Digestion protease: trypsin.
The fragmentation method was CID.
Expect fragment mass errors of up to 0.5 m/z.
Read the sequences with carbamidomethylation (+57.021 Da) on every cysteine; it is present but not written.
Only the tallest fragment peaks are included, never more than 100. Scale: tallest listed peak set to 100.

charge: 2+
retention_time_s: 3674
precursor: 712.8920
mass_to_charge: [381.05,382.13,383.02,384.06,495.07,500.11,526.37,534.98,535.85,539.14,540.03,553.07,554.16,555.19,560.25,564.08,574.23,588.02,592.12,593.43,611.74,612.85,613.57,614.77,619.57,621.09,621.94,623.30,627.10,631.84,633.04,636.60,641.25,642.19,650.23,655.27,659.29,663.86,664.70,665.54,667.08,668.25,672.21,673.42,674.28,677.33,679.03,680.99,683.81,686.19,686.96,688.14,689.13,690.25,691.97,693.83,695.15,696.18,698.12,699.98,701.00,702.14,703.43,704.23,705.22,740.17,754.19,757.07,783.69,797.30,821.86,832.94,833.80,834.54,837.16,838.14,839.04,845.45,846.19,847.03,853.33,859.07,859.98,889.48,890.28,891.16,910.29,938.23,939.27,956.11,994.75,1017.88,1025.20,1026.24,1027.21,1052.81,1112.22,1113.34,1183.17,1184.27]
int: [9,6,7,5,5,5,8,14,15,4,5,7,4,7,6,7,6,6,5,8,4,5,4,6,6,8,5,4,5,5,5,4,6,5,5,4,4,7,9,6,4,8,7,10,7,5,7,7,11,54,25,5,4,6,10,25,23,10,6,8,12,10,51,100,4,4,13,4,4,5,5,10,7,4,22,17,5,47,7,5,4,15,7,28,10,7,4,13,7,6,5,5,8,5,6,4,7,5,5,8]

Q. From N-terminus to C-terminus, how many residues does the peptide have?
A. The peptide has 13 residues.

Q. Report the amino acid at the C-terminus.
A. K = lysine.

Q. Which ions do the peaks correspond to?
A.
y_3	381.05
y_5	641.25
y_6	740.17
y_7	837.16
y_8	938.23
b_6	588.02
b_4-NH3	383.02
b_7-H2O	667.08
prec-H2O^2	703.43
y_8 M+1	939.27

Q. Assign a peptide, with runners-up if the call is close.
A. QLASSTPVFIFSK - 95%

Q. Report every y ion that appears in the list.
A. y3, y5, y6, y7 and y8.

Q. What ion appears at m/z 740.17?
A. m/z: 740.17 | Ion: y_6 | Description: the last 6 residues (VFIFSK), charge 1+

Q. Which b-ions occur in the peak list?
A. b6.

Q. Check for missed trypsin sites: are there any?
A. Zero missed sites.